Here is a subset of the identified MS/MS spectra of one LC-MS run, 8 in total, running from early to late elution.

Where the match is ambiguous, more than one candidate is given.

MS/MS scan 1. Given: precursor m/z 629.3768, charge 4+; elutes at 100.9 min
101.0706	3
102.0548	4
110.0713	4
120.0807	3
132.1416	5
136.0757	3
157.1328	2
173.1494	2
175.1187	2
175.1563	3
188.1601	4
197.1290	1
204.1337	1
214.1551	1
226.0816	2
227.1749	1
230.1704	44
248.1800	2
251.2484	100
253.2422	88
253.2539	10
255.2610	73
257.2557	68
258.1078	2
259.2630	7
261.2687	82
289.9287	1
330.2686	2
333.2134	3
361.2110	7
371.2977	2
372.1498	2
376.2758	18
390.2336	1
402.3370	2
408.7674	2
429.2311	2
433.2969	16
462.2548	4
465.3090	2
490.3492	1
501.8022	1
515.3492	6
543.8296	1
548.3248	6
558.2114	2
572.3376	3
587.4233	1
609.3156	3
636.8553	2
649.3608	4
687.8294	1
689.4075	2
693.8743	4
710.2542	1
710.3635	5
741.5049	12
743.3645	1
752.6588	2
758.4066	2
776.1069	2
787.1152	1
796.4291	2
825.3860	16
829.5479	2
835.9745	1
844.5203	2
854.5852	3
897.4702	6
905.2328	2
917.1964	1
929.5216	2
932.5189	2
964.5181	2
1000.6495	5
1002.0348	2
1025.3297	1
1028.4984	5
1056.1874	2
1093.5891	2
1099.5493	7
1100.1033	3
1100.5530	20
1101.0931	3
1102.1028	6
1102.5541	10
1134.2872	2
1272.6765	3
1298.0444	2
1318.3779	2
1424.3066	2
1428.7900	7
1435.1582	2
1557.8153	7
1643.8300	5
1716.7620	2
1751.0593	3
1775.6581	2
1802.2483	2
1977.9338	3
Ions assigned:
101.0706  Imm-Q
102.0548  Imm-E
376.2758  y1
515.3492  y2-NH3
543.8296  b5 2+
572.3376  b6 2+
587.4233  b1
636.8553  b7 2+
693.8743  b8 2+
741.5049  y4-NH3
835.9745  y12 2+
844.5203  b3
854.5852  y5-NH3
964.5181  y14 2+
1000.6495  y6
1643.8300  b10
Possible identities: {"[+229.1629]-K[+229.1629]EQLEGENQELIIRK[+229.1629]": 0.90}
Organism: Mytilus galloprovincialis

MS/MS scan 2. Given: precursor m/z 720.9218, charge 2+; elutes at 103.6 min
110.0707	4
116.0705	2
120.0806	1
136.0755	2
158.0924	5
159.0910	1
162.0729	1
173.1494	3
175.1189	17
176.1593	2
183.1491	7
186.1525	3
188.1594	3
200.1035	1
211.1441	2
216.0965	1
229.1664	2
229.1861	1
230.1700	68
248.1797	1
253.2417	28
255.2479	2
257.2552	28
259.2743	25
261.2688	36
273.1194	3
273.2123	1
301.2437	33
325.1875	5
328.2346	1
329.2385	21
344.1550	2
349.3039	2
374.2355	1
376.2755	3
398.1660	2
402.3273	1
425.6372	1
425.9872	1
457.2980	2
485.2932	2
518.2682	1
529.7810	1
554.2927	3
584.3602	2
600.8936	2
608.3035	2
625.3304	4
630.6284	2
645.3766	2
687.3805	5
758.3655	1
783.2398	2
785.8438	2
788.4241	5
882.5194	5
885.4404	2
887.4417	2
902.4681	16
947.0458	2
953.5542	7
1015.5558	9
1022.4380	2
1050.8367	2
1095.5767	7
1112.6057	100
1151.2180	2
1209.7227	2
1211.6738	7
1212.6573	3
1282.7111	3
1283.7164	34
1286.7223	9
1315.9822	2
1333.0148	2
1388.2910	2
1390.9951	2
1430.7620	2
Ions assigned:
158.0924  y1-NH3
175.1189  y1
183.1491  int. PI-CO
200.1035  int. GAA
211.1441  int. PI
216.0965  int. NT
230.1700  cleaved tag
273.1194  y2-NH3
301.2437  a1
325.1875  int. PIN
329.2385  b1
344.1550  int. NTGA
554.2927  int. PINTGA
687.3805  y7
788.4241  y8
882.5194  b7
885.4404  y9-NH3
902.4681  y9
953.5542  b8
1015.5558  y10
1095.5767  y11-NH3
1112.6057  y11
Possible identities: {"[+229.1629]-VPINTGAAVVDR": 0.99}

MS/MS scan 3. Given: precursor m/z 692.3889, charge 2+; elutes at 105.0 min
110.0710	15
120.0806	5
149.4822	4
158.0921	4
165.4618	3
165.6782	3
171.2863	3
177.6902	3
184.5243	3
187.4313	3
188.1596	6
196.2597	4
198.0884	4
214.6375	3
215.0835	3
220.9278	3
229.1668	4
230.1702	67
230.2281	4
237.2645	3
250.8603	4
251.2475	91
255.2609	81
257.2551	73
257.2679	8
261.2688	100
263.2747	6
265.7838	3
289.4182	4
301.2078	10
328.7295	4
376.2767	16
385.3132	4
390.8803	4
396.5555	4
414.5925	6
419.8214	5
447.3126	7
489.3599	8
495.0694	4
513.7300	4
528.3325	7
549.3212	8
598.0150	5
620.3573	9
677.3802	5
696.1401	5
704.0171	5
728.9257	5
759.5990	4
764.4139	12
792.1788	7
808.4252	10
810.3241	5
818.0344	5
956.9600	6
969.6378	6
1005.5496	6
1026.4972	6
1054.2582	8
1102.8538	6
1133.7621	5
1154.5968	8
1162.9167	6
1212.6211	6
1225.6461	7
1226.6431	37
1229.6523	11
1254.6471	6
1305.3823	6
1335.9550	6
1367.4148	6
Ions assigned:
120.0806  Imm-F
230.1702  cleaved tag
301.2078  b1
376.2767  y1
447.3126  y2
549.3212  b3
620.3573  b4
677.3802  b5
764.4139  y5
808.4252  b6
Possible identities: {"[+229.1629]-ATFAGMEAK[+229.1629]": 0.90}
Organism: Mytilus galloprovincialis

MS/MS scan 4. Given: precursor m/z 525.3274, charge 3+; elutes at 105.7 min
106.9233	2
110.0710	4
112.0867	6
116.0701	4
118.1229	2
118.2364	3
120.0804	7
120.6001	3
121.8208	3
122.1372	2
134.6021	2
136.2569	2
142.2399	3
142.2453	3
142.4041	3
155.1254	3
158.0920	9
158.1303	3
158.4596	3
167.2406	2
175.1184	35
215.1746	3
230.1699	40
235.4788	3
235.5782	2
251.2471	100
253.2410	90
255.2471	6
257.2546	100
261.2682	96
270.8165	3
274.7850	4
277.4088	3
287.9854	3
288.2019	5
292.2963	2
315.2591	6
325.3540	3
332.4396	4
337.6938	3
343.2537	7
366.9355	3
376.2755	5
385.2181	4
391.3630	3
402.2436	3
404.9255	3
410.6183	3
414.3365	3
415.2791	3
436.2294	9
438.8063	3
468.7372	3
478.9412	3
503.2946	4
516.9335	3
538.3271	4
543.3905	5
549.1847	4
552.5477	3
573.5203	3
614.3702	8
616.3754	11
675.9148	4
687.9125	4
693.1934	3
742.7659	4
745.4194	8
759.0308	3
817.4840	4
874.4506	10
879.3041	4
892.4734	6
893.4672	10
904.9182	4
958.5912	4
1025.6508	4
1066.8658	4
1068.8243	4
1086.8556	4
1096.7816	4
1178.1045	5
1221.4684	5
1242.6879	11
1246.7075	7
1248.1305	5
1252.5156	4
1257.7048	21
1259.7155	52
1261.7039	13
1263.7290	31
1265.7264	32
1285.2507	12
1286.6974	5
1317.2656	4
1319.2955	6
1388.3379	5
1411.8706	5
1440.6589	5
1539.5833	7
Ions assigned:
112.0867  Imm-R-NH3
158.0920  y1-NH3
175.1184  y1
230.1699  cleaved tag
288.2019  y2
315.2591  a1
343.2537  b1
385.2181  y3-NH3
402.2436  y3
415.2791  b3 2+
503.2946  y4
616.3754  y5
745.4194  y6
874.4506  y7
958.5912  b4
Possible identities: {"[+229.1629]-LK[+229.1629]EEITNLR": 0.90}
Organism: Mytilus galloprovincialis

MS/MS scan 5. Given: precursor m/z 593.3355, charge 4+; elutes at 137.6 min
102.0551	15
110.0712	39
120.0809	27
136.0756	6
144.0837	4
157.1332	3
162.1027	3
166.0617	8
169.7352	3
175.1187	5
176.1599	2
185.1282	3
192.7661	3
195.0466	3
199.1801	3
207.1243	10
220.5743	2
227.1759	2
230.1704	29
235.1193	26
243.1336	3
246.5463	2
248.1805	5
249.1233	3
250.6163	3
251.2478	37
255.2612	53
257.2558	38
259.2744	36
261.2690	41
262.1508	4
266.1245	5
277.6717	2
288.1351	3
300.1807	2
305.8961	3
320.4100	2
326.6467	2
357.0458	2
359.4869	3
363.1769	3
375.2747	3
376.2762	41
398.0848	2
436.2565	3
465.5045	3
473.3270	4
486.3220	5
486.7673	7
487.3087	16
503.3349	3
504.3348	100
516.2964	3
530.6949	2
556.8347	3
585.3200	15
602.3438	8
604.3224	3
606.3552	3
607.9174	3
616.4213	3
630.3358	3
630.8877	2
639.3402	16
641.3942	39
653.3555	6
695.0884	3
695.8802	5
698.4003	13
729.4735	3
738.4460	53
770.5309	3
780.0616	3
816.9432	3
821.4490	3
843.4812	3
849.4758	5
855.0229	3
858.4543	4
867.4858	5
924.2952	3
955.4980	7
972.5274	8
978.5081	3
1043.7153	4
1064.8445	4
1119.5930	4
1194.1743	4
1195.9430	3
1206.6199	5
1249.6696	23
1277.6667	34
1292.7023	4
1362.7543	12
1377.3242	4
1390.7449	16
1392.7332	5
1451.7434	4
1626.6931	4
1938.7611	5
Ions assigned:
102.0551  Imm-E
110.0712  Imm-H
120.0809  Imm-F
157.1332  int. AL-CO
185.1282  int. AL
199.1801  int. LL-CO
207.1243  int. PH-CO
227.1759  int. LL
230.1704  cleaved tag
235.1193  int. PH
243.1336  int. LE
266.1245  int. HQ
363.1769  int. PHQ
376.2762  y1
486.3220  y2-H2O
486.7673  b6 2+
487.3087  y2-NH3
504.3348  y2
585.3200  b3-NH3
602.3438  b3
630.3358  b9-H2O 2+
639.3402  b9 2+
641.3942  y3
695.8802  b10 2+
698.4003  b4-NH3
738.4460  y4
816.9432  b12 2+
843.4812  b5
849.4758  y5-H2O
867.4858  y5
955.4980  b6-NH3
972.5274  b6
1119.5930  b7
1206.6199  b8
1249.6696  a9
1277.6667  b9
1362.7543  a10
1390.7449  b10
Possible identities: {"[+229.1629]-RTDLQEFSALLEPHQK[+229.1629]": 0.99}
Organism: Mytilus galloprovincialis

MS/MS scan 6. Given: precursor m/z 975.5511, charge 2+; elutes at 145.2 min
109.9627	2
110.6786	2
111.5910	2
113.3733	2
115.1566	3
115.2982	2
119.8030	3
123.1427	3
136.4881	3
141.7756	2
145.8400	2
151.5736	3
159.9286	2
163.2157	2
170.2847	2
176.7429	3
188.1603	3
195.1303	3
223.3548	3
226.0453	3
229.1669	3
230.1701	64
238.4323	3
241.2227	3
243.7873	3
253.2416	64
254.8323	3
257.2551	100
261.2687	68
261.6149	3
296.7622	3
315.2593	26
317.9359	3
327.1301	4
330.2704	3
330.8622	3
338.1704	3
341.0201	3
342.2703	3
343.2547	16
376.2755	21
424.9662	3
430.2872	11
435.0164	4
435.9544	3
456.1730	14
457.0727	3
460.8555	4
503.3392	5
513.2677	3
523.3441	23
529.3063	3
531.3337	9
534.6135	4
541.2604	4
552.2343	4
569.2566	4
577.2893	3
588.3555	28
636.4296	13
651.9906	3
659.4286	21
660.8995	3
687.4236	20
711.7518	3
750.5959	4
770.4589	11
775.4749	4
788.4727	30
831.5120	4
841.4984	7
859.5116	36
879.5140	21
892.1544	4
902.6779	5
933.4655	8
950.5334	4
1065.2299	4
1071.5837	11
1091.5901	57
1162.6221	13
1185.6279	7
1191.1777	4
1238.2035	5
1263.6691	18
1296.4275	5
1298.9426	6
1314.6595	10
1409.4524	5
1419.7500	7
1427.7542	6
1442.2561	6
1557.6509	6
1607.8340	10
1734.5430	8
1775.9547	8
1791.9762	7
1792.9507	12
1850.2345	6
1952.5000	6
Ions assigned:
230.1701  cleaved tag
315.2593  a1
327.1301  int. PDN
343.2547  b1
376.2755  y1
430.2872  b2
456.1730  int. PDNE
503.3392  a3
523.3441  y2
531.3337  b3
569.2566  int. PDNEL
588.3555  b4
636.4296  y3
659.4286  a5
687.4236  b5
770.4589  b6-H2O
788.4727  b6
831.5120  a7
841.4984  b7-H2O
859.5116  b7
879.5140  y5
1071.5837  b9
1091.5901  y7
1162.6221  y8
1185.6279  b10
1263.6691  y9
1314.6595  b11
1419.7500  y11
1427.7542  b12
1607.8340  y13
Possible identities: {"[+229.1629]-ISTGVTAPDNELFK[+229.1629]": 0.99}
Organism: Mytilus galloprovincialis

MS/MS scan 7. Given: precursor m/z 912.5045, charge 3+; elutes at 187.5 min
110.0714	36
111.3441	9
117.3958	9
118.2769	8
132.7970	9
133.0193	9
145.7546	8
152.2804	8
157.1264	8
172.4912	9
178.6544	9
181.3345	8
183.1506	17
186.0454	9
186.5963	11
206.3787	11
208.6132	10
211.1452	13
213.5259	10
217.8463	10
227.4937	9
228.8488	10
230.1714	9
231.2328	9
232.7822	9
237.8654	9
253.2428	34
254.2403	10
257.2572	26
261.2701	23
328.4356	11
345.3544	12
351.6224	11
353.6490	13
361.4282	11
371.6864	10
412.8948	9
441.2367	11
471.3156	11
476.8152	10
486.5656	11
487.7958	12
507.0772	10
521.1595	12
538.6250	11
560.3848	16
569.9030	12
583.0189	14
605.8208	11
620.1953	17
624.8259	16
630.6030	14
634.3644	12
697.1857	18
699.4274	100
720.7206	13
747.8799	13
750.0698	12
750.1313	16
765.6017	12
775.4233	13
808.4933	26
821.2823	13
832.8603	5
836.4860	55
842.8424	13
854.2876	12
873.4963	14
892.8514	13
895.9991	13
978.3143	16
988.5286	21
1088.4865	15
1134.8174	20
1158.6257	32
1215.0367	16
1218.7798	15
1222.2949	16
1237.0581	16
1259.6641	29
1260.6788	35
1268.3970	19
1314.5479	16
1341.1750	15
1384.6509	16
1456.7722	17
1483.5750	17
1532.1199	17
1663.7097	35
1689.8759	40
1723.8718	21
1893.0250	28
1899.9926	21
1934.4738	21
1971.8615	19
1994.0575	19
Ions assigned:
110.0714  Imm-H
230.1714  cleaved tag
441.2367  int. PITE
471.3156  b2
699.4274  b4
836.4860  b5
873.4963  y7
988.5286  y8
1158.6257  y10
1259.6641  y11
1689.8759  y15
1899.9926  y17
Possible identities: {"[+229.1629]-LQVEHPITESITGIDIVNQMIR": 0.90}

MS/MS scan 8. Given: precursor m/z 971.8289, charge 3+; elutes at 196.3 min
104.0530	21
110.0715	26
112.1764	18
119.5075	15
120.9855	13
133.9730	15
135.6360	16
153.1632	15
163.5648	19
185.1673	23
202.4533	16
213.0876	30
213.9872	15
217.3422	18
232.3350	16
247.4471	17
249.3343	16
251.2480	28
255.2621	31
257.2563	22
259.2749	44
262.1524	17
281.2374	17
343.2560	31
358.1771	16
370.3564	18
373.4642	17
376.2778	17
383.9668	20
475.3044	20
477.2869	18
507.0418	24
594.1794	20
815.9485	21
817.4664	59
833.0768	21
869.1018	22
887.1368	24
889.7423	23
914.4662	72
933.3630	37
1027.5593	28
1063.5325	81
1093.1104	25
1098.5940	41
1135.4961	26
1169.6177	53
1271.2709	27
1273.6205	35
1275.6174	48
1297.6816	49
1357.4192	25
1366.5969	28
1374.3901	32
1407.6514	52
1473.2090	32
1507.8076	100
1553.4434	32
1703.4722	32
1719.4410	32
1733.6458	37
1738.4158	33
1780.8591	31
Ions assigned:
104.0530  Imm-M
110.0715  Imm-H
343.2560  b1
817.4664  b5
914.4662  y8
1027.5593  y9
1063.5325  b7
1098.5940  y10
1169.6177  y11
1275.6174  b9
1297.6816  y12
1507.8076  y14
Possible identities: {"[+229.1629]-IPTFEMDPDMPLQAALVHTAETTR": 0.90}
Organism: Mytilus galloprovincialis

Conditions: Biological source: Mytilus galloprovincialis. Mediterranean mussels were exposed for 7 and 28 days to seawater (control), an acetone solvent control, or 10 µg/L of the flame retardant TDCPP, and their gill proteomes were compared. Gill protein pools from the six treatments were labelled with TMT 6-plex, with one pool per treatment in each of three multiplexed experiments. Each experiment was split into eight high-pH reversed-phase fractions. The sample: run type: fraction series; material: gills; mixed conditions: control, solvent control (acetone) and TDCPP 10 µg/L at 7 and 28 days; extract: high pH reversed-phase peptide fraction; fraction: fraction 5. Protein cleavage by trypsin. MS/MS acquired on LTQ Orbitrap Elite.